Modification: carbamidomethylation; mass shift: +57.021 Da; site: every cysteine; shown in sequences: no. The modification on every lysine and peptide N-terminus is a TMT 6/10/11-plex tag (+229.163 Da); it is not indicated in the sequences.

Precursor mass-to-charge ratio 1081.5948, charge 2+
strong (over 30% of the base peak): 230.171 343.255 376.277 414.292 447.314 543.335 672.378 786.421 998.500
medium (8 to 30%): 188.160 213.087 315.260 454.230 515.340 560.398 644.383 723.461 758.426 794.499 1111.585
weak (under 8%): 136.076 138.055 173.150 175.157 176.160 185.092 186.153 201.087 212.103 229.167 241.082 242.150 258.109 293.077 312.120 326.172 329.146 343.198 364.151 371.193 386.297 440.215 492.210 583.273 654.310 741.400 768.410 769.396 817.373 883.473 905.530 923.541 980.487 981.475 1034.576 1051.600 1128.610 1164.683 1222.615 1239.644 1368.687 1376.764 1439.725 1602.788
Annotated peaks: y1 at 376.277, y2 at 447.314, y3 at 560.398, y4 at 723.461, y5 at 794.499, y6 at 923.541, y7 at 1051.600, y8 at 1164.683, y10 at 1376.764, b1 at 343.255, b2 at 414.292, b3 at 543.335, b4 at 672.378, b5 at 786.421, b6 at 883.473, b7 at 998.500, b8 at 1111.585, b9 at 1239.644, b10 at 1368.687, b11 at 1439.725, b12 at 1602.788, y6-H2O at 905.530, y7-NH3 at 1034.576, b5-H2O at 768.410, b5-NH3 at 769.396, b7-H2O at 980.487, b7-NH3 at 981.475, b9-NH3 at 1222.615, a1 at 315.260, a2 at 386.297, a3 at 515.340, a4 at 644.383, a5 at 758.426, internal PD-CO at 185.092, internal AE at 201.087, internal NP at 212.103, internal PD at 213.087, internal LQ at 242.150, internal QE at 258.109, internal PDL at 326.172, internal QEA at 329.146, internal EAY at 364.151, internal LQE at 371.193, internal NPDL at 440.215, internal PDLQ at 454.230, internal QEAY at 492.210, internal PDLQE at 583.273, internal PDLQEA at 654.310, imm. Y at 136.076, tag ion at 230.171
Proposed peptide: LAEENPDLQEAYIAK
Estimated confidence: very high
Could also be: none close
Modifications: only the fixed ones
Molecular formula: C91[13C]8H158N20[15N]2O31
Matched intensity: 93%
Bond coverage: 14 of 14
Protein: Ganglioside-induced differentiation-associated protein 1 (Gdap1, O88741)
Protein's organism: Mus musculus
Observed mass: 2161.175 Da

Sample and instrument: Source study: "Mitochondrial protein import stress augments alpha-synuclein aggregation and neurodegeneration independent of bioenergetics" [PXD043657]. The analysed material came from Mus musculus. Enzyme: trypsin. Spectra from Orbitrap Fusion Lumos.